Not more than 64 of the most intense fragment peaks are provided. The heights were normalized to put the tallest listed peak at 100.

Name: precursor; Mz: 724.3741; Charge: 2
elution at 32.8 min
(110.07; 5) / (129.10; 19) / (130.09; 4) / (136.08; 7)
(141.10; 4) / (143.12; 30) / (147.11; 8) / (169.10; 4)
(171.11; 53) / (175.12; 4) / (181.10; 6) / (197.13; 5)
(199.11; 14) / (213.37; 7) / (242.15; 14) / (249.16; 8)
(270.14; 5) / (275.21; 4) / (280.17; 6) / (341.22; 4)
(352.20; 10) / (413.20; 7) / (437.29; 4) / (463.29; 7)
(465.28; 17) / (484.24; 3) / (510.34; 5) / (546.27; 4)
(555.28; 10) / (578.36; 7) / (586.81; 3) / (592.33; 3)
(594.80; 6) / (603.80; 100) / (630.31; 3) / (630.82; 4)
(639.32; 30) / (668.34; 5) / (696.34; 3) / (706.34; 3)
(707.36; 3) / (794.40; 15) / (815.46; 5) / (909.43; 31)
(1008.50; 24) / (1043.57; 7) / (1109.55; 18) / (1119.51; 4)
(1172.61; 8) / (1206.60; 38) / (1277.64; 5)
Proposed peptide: GIAPTVDAMESTKK
Estimated probability: 99%
PTMs: none | Calculated monoisotopic mass: 1446.7388 Da | Precursor mass error: -3.6 ppm | Explained intensity: 79% | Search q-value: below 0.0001 | Observed mass: 1446.734 Da | Order not shown by the fragments: G1-I2, A8-M9, S11-T12
Identified fragments:
(110.07; 5) "n/a" / (129.10; 19) "y1-H2O" / (130.09; 4) "y1-NH3" / (136.08; 7) "n/a"
(141.10; 4) "int AP-CO" / (143.12; 30) "a2" / (147.11; 8) "y1" / (169.10; 4) "int AP"
(171.11; 53) "b2" / (175.12; 4) "n/a" / (181.10; 6) "int PT-H2O" / (197.13; 5) "n/a"
(199.11; 14) "int PT" / (213.37; 7) "n/a" / (242.15; 14) "b3" / (249.16; 8) "n/a"
(270.14; 5) "int APT" / (275.21; 4) "y2" / (280.17; 6) "n/a" / (341.22; 4) "n/a"
(352.20; 10) "n/a" / (413.20; 7) "int PTVD" / (437.29; 4) "n/a" / (463.29; 7) "y4"
(465.28; 17) "n/a" / (484.24; 3) "int PTVDA" / (510.34; 5) "n/a" / (546.27; 4) "y10-H2O(2+)"
(555.28; 10) "y10(2+)" / (578.36; 7) "n/a" / (586.81; 3) "n/a" / (592.33; 3) "y5"
(594.80; 6) "y11-H2O(2+)" / (603.80; 100) "y11(2+)" / (630.31; 3) "y12-H2O(2+)" / (630.82; 4) "y12-H2O(2+) 13C"
(639.32; 30) "y12(2+)" / (668.34; 5) "n/a" / (696.34; 3) "n/a" / (706.34; 3) "y6-NH3"
(707.36; 3) "n/a" / (794.40; 15) "y7" / (815.46; 5) "n/a" / (909.43; 31) "y8"
(1008.50; 24) "y9" / (1043.57; 7) "n/a" / (1109.55; 18) "y10" / (1119.51; 4) "n/a"
(1172.61; 8) "n/a" / (1206.60; 38) "y11" / (1277.64; 5) "y12"

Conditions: The sample was prepared from Maribacter sp. MAR_2009_72. Sample details: strain: MAR_2009_72 (DSM 29384); material: cells; medium: HaHa_100V with 0.3 g/L casamino acids; treatment: galactose; dose: 2 g/L; time: harvest at OD600 0.25. Digest: trypsin. The spectra come from Q Exactive HF, and fragmentation was by HCD.